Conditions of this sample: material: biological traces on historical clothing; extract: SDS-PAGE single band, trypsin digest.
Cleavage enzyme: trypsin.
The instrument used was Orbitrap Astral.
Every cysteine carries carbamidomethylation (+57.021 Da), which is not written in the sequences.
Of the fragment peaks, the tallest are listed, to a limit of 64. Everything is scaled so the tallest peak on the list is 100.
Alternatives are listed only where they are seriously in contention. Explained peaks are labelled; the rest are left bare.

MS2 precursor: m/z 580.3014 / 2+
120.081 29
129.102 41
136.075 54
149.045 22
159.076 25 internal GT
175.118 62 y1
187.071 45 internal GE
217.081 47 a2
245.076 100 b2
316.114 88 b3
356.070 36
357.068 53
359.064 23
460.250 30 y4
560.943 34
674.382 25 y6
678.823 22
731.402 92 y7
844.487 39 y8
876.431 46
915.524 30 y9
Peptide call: DEALGTLGEVR
Match probability: 0.98
Theoretical neutral mass: 1158.5881 Da
Order not fixed by the main ion series: D1-E2, T6-L7, G8-V10